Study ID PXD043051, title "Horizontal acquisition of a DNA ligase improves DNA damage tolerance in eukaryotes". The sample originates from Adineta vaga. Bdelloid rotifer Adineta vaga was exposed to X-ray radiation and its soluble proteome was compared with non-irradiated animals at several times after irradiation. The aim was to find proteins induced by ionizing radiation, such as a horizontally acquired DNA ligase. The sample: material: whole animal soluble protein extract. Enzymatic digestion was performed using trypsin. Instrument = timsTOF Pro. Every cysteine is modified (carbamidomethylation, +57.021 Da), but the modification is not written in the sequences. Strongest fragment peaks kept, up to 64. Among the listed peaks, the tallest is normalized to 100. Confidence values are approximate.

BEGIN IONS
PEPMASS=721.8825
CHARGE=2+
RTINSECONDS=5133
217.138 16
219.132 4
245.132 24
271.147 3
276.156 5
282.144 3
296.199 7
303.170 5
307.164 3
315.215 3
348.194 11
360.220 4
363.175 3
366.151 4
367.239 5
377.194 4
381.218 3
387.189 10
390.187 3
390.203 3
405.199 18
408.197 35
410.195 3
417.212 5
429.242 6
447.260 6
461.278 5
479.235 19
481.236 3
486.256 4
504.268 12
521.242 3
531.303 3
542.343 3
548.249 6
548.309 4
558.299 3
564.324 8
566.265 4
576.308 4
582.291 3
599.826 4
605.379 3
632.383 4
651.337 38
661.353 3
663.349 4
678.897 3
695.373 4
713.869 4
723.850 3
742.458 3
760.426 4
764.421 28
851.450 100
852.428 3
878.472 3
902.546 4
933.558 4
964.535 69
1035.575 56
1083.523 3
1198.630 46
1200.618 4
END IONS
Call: MLYALSLFVEEK [possible]; alternatively MLYALSIFVEEK [possible]
These differ only by I and L, which have the same mass.
Fragment matches, assuming the first:
mz,ion
217.138,a2
245.132,b2
276.156,y2
348.194,int LYA
387.189,y3-18
390.187,b3-18
405.199,y3
408.197,b3
447.260,int SLFV
461.278,int LYAL
479.235,b4
486.256,y4-18
504.268,y4
599.826,y10^2
651.337,y5
764.421,y6
851.450,y7
964.535,y8
1035.575,y9
1198.630,y10